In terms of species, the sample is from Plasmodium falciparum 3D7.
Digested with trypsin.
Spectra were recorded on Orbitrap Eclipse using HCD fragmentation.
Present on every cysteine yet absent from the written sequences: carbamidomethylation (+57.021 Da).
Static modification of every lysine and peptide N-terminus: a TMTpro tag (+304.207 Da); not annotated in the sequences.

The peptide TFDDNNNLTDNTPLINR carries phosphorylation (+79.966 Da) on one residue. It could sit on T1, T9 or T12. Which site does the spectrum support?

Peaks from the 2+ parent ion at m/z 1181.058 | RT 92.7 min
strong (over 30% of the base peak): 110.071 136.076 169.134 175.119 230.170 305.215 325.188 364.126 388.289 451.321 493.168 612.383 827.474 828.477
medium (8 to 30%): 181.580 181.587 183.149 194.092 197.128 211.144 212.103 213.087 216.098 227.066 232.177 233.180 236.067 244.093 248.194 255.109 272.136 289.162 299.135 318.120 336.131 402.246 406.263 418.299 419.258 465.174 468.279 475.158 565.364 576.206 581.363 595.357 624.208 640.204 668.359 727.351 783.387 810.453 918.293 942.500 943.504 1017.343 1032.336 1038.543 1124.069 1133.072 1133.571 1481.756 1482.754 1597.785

Ion evidence (y7 at 827.474 and y8 at 942.500) fits T9, not T12. The signal assigned to b1 at 406.263, b3 at 668.359 and b4 at 783.387 is compatible with T9 and not with T1. The site turns out to be T9: TFDDNNNLT[+79.9663]DNTPLINR.

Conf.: 99%
Marked peaks: 175.119 [y1], 272.136 [y2-NH3], 289.162 [y2], 305.215 [cleaved tag], 402.246 [y3], 406.263 [b1], 595.357 [y5-NH3], 612.383 [y5], 668.359 [b3], 783.387 [b4], 810.453 [y7-NH3], 827.474 [y7], 942.500 [y8]